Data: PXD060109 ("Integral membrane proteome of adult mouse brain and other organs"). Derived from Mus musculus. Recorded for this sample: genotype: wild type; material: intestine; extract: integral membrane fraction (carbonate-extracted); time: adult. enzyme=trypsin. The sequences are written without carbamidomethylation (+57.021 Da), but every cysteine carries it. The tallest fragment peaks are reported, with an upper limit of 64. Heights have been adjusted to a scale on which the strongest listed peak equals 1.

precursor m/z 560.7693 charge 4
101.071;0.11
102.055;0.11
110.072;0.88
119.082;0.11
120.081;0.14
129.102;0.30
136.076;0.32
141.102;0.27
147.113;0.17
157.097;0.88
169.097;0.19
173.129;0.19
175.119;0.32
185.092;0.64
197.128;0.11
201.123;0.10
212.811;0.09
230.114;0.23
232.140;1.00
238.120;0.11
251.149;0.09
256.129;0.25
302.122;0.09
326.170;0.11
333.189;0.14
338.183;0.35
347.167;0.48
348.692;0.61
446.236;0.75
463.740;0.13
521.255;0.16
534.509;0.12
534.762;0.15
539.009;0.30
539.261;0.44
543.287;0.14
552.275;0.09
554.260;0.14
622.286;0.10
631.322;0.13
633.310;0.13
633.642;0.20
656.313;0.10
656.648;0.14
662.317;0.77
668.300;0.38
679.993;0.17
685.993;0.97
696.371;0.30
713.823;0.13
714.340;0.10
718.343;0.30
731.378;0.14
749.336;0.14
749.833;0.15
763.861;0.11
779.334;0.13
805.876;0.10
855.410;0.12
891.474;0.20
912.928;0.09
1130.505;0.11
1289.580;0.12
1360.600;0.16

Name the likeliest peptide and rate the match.
- SPASSQRPSVSDDTEHLVN[Deamidated]GR (0.99)

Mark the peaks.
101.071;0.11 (imm. Q)
102.055;0.11 (imm. E)
110.072;0.88 (imm. H)
119.082;0.11 (unassigned)
120.081;0.14 (unassigned)
129.102;0.30 (unassigned)
136.076;0.32 (unassigned)
141.102;0.27 (PA-CO internal)
147.113;0.17 (unassigned)
157.097;0.88 (a2+)
169.097;0.19 (PA internal)
173.129;0.19 (unassigned)
175.119;0.32 (y1+)
185.092;0.64 (b2+)
197.128;0.11 (unassigned)
201.123;0.10 (unassigned)
212.811;0.09 (unassigned)
230.114;0.23 (unassigned)
232.140;1.00 (y2+)
238.120;0.11 (b3-H2O+)
251.149;0.09 (HL internal)
256.129;0.25 (b3+)
302.122;0.09 (unassigned)
326.170;0.11 (unassigned)
333.189;0.14 (unassigned)
338.183;0.35 (unassigned)
347.167;0.48 (y3+)
348.692;0.61 (y6++)
446.236;0.75 (y4+)
463.740;0.13 (y8++)
521.255;0.16 (y9++)
534.509;0.12 (unassigned)
534.762;0.15 (unassigned)
539.009;0.30 (y20++++)
539.261;0.44 (y20++++ M+1)
543.287;0.14 (unassigned)
552.275;0.09 (unassigned)
554.260;0.14 (unassigned)
622.286;0.10 (y11++)
631.322;0.13 (unassigned)
633.310;0.13 (y17+++)
633.642;0.20 (y17+++ M+1)
656.313;0.10 (unassigned)
656.648;0.14 (unassigned)
662.317;0.77 (y18+++)
668.300;0.38 (unassigned)
679.993;0.17 (unassigned)
685.993;0.97 (y19+++)
696.371;0.30 (y6+)
713.823;0.13 (unassigned)
714.340;0.10 (b7+)
718.343;0.30 (y20+++)
731.378;0.14 (unassigned)
749.336;0.14 (unassigned)
749.833;0.15 (unassigned)
763.861;0.11 (y14++)
779.334;0.13 (unassigned)
805.876;0.10 (unassigned)
855.410;0.12 (unassigned)
891.474;0.20 (unassigned)
912.928;0.09 (unassigned)
1130.505;0.11 (unassigned)
1289.580;0.12 (unassigned)
1360.600;0.16 (unassigned)